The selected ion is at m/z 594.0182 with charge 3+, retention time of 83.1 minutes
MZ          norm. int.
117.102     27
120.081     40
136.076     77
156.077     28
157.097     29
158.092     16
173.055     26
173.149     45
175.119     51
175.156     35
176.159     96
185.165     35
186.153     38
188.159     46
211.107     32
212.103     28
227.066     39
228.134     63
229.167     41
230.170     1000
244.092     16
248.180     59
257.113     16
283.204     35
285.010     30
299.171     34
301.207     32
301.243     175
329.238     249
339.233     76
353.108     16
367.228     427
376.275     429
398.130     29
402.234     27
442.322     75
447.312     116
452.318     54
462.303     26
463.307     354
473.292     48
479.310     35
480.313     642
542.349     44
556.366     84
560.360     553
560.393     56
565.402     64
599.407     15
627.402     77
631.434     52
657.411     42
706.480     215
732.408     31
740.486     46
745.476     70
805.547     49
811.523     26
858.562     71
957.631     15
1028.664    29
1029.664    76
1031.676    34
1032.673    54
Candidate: (tmt)-HLIIVQDGDPSK(tmt) [high]
Molecular formula: C74[13C]8H136N18[15N]2O23
Precursor mass error: +1.8 ppm
Backbone bonds with an ion: 8 of 11
Measured neutral mass: 1779.033 Da
Order not shown by the fragments: Q6-D7, G8-D9
Marked peaks:
376.28  y1
463.31  y2
560.36  y3
732.41  y5
367.23  b1
480.31  b2
706.48  b4
805.55  b5
542.35  y3-H2O
462.30  b2-H2O
339.23  a1
452.32  a2
565.40  a3
173.06  internal-DG
228.13  internal-VQ
244.09  internal-QD
230.17  tag ion

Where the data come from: Enzymatic digestion was performed using trypsin. The peptide ions were fragmented by HCD; the mass spectrometer was Q Exactive.